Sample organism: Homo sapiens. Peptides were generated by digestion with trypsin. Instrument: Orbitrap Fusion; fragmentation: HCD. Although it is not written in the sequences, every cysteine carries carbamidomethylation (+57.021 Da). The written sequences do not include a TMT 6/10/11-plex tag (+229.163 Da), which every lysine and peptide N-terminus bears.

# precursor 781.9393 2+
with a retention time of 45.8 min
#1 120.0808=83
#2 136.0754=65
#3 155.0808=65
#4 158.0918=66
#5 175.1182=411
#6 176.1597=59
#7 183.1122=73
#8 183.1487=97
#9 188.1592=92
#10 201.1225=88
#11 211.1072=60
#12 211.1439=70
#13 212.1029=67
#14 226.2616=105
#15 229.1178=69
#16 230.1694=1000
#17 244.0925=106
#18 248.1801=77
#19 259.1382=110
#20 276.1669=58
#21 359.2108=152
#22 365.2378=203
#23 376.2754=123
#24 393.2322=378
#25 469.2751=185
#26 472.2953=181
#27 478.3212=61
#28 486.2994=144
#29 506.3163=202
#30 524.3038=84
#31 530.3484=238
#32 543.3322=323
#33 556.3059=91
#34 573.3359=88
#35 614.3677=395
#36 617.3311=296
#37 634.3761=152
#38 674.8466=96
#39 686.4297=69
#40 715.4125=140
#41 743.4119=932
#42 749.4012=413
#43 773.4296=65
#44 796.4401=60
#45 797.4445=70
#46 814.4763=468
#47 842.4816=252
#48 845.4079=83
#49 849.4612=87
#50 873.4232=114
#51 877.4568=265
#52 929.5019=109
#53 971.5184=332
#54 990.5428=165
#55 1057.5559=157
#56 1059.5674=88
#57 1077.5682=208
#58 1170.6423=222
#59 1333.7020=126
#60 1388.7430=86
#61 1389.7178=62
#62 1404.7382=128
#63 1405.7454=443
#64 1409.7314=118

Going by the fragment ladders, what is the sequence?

The precursor at m/z 781.9393 with charge 2+ has a neutral mass of 1561.864 Da.

Stepping through the y ions from the C-terminus, beginning from water plus a proton (19.018):
y1 175.1182: +156.1004 = R
y2 276.1669: +101.0487 = T
y4 486.2994: +210.1325 = a gap that may be L/I + P (this step gives no order)
y5 573.3359: +87.0365 = S
y7 814.4763: +241.1404 = a gap that may be L/I + Q (this step gives no order)
y8 929.5019: +115.0256 = D
y9 1057.5559: +128.0540 = Q
y10 1170.6423: +113.0864 = L/I
From the last y ion up to MH+: 392.23 = Y with the terminal +229.16

Start at 1.007 (a proton) and follow the b series from the N-terminus:
b1 393.2322: +392.2249 = Y with the terminal +229.16
b2 506.3163: +113.0841 = L/I
b3 634.3761: +128.0598 = Q
b4 749.4012: +115.0251 = D
b5 877.4568: +128.0556 = Q
b6 990.5428: +113.0860 = L/I
b7 1077.5682: +87.0254 = S
b 1388.7430: +311.1748 = a stretch that the mass alone does not identify
From the final b ion to the whole peptide (MH+ minus water): 156.12 = R

These singly charged ions give only part of the sequence: YLQDQLS[gap 210.1325]TR. Each L may be isoleucine.

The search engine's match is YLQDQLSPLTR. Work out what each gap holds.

210.1325 = PL (calculated 210.137)
Peptide mass: 1561.867 Da (calculated).

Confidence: confident
Fragment ions:
m/z 136.0754: imm(Y)
m/z 158.0918: y1-NH3+
m/z 175.1182: y1+
m/z 183.1122: LS-H2O internal
m/z 183.1487: PL-CO internal
m/z 201.1225: LS internal
m/z 211.1439: PL internal
m/z 230.1694: tag ion
m/z 244.0925: QD internal
m/z 259.1382: y2-NH3+
m/z 276.1669: y2+
m/z 365.2378: a1+
m/z 393.2322: b1+
m/z 469.2751: y4-NH3+
m/z 478.3212: a2+
m/z 486.2994: y4+
m/z 506.3163: b2+
m/z 556.3059: y5-NH3+
m/z 573.3359: y5+
m/z 634.3761: b3+
m/z 749.4012: b4+
m/z 773.4296: prec-NH3++
m/z 797.4445: y7-NH3+
m/z 814.4763: y7+
m/z 849.4612: a5+
m/z 877.4568: b5+
m/z 929.5019: y8+
m/z 990.5428: b6+
m/z 1057.5559: y9+
m/z 1059.5674: b7-H2O+
m/z 1077.5682: b7+
m/z 1170.6423: y10+
m/z 1388.7430: b10+